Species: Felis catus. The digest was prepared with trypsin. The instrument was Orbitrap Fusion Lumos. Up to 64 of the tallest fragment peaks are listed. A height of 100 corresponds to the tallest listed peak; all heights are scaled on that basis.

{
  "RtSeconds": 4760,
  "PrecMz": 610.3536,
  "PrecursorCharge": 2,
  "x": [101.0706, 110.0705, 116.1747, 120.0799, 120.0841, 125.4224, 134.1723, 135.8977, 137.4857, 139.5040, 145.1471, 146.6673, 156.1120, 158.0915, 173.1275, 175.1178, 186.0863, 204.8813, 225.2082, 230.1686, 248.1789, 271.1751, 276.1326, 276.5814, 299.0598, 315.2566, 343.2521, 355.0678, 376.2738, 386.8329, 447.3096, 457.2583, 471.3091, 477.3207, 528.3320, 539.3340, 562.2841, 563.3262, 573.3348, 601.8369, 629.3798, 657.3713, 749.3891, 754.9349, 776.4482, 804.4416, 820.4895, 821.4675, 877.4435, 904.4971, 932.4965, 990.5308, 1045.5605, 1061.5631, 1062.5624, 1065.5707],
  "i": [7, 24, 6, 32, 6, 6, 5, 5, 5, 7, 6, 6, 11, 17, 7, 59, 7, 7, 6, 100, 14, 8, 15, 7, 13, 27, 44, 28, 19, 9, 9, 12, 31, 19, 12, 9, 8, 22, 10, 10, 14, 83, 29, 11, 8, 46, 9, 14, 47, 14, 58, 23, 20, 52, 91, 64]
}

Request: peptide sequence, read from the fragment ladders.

The precursor m/z of 610.3536 at charge 2+ translates to a neutral mass of 1218.693 Da.

y ions read from the C-terminal end; the starting point is water plus a proton (19.018):
y1 175.1178: +156.1000 = R
y? 563.3262: +388.2084 = a gap that this step does not resolve
y? 749.3891: +186.0629 = a gap that may be W, or A + D, or E + G (this step gives no order)
y? 877.4435: +128.0544 = Q
How far from the last y ion to MH+? 342.26 = L/I with the terminal +229.16

b fragments, read from the N-terminus, starting with one proton (1.007):
b1 343.2521: +342.2448 = L/I with the terminal +229.16
b2 471.3091: +128.0570 = Q
b3 528.3320: +57.0229 = G
b4 657.3713: +129.0393 = E
b5 804.4416: +147.0703 = F
b6 932.4965: +128.0549 = Q
End of the b ladder to MH+ - H2O: 269.19 = a gap that may be L/I + R (this step gives no order)

The complement of y 175.1178 lies 113.09 from b 932.4965: L/I

We match the spectrum to [TMT6plex]-LQGEFQLR, calculated mass 1218.692 Da. The mass differences alone cannot distinguish L from I.

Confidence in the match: very strong
Ions assigned: 101.07 is immonium Q | 120.08 is immonium F | 158.09 is y1-NH3 | 175.12 is y1 | 186.09 is internal-QG | 230.17 is whole tag | 271.18 is y2-NH3 | 276.13 is internal-FQ | 315.26 is a1 | 343.25 is b1 | 471.31 is b2 | 528.33 is b3 | 563.33 is y4 | 601.84 is prec-NH3++ | 629.38 is a4 | 657.37 is b4 | 749.39 is y6 | 776.45 is a5 | 804.44 is b5 | 877.44 is y7 | 904.50 is a6 | 932.50 is b6